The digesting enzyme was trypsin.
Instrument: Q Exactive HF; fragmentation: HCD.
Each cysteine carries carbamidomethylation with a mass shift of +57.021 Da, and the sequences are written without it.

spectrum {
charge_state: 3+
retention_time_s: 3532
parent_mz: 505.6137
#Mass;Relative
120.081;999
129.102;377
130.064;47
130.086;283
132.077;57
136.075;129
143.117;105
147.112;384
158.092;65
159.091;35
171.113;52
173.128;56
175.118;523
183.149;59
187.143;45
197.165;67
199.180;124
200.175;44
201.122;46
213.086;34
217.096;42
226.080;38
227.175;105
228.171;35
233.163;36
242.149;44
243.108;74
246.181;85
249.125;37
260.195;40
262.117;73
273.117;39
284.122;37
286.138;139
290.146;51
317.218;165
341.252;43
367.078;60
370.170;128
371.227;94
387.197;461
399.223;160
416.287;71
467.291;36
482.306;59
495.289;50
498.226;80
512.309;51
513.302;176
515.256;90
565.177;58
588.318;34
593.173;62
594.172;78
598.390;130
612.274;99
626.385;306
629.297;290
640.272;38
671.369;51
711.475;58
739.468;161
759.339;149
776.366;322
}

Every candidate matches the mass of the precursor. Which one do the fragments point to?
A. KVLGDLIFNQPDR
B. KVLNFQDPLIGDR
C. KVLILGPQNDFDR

Option A, KVLGDLIFNQPDR. How many b and y ions does each candidate match? 11 for A, 4 for B and 5 for C.

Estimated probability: 0.99
Labelled peaks: y1 175.118, y2 290.146, y3 387.197, y4 515.256, y5 629.297, y6 776.366, b2 228.171, b3 341.252, b5 513.302, b6 626.385, b7 739.468, y1-NH3 158.092, y2-NH3 273.117, y3-NH3 370.170, y4-NH3 498.226, y4-H2O²⁺ 249.125, y5-NH3 612.274, y6-NH3 759.339, b5-H2O 495.289, a2 200.175, a6 598.390, a7 711.475, internal LG-CO 143.117, internal LG 171.113, internal LI-CO 199.180, internal PD 213.086, internal LI 227.175, internal NQ 243.108, internal FN 262.117, internal LGD 286.138, internal LGDL 399.223, imm F 120.081